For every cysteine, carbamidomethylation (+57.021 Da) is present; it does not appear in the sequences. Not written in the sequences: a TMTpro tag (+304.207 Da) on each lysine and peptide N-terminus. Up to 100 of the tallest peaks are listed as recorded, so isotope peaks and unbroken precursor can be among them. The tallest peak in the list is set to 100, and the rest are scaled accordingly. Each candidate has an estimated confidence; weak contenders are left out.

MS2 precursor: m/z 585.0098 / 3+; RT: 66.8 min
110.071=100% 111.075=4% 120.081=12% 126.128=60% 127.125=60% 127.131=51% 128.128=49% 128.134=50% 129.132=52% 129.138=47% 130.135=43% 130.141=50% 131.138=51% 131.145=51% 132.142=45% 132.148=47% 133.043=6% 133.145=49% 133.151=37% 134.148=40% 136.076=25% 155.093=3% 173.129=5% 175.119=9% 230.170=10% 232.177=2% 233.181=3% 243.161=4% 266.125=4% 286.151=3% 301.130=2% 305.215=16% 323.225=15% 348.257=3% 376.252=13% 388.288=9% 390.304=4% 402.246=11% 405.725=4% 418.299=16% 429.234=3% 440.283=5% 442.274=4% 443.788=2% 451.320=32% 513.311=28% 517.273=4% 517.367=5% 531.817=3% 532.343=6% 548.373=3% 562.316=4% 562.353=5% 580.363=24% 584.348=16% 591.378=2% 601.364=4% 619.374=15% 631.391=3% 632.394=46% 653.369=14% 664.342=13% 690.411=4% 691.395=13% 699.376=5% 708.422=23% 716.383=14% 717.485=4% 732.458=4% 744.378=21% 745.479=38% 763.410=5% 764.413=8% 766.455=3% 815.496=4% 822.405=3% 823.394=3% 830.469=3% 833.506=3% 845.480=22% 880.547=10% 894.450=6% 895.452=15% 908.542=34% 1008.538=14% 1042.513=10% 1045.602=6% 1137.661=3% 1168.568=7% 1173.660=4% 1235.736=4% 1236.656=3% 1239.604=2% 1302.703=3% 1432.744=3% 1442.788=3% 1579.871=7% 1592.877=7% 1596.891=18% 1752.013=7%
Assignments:
110.071 → imm H
111.075 → imm H M+1
126.128 → reporter ion
127.125 → reporter ion
127.131 → reporter ion
128.128 → reporter ion
128.134 → reporter ion
129.132 → reporter ion
129.138 → reporter ion
130.135 → reporter ion
130.141 → reporter ion
131.138 → reporter ion
131.145 → reporter ion
132.142 → reporter ion
132.148 → reporter ion
133.145 → reporter ion
133.151 → reporter ion
134.148 → reporter ion
136.076 → imm Y
266.125 → internal HQ
301.130 → internal YH
305.215 → whole tag
390.304 → a1
418.299 → b1
451.320 → y1
517.367 → b2
562.353 → y2-H2O
580.363 → y2
632.394 → b3
690.411 → y3-H2O
691.395 → y3-NH3
708.422 → y3
717.485 → a4
745.479 → b4
845.480 → y4
880.547 → a5
908.542 → b5
1008.538 → y5
1045.602 → b6
1173.660 → b7
1236.656 → y7
1302.703 → b8
Rank 1: LVDLYHQEK, almost certain, 99%
Mods: only the fixed ones
Theoretical neutral mass: 1752.0067 Da
Precursor mass error: +0.5 ppm
Share of listed intensity explained: 75%
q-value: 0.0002
Observed mass: 1752.008 Da
Stretches of unproven order: none

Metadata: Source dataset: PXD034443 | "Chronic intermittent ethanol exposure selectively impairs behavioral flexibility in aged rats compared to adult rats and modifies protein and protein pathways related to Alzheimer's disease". The sample was sourced from Rattus norvegicus. Recorded for this sample: material: hippocampus; time: young adult (8 weeks old at start); tmt mix: ethanol gavage and water gavage rats; fraction: 7. Enzyme used for proteolysis: trypsin. The instrument in this experiment was Q Exactive HF.